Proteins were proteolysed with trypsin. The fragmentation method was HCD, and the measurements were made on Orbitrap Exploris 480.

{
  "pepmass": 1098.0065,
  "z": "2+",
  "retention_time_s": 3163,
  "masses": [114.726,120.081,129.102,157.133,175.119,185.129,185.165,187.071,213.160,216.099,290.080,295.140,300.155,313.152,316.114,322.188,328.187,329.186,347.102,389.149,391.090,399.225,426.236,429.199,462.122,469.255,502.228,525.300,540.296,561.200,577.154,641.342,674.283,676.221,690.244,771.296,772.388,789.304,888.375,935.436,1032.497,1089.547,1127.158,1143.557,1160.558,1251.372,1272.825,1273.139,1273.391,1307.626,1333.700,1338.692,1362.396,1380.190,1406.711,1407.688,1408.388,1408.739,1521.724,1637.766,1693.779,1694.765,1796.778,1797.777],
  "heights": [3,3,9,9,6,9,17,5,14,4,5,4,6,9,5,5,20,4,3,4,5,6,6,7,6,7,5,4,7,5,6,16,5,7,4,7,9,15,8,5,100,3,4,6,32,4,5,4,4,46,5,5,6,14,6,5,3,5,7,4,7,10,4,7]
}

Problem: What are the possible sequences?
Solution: VLDACGDDVFQPYMTAFFR
Estimated probability: 0.99

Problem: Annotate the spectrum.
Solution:
y(1) 175.119
y(2) 322.188
y(3) 469.255
y(4) 540.296
y(5) 641.342
y(6) 772.388
y(7) 935.436
y(8) 1032.497
y(9) 1160.558
y(10) 1307.626
y(11) 1406.711
y(12) 1521.724
y(14) 1693.779
y(15) 1796.778
b(2) 213.160
b(3) 328.187
b(4) 399.225
b(5) 502.228
b(7) 674.283
b(8) 789.304
b(9) 888.375
b(8)-H2O 771.296
a(2) 185.165
internal DA 187.071
internal DAC 290.080
internal LDA 300.155
internal DACG 347.102
internal CGDD 391.090
immonium F 120.081
y(15) isotope 1797.777

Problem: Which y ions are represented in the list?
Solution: y1, y2, y3, y4, y5, y6, y7, y8, y9, y10, y11, y12, y14 and y15.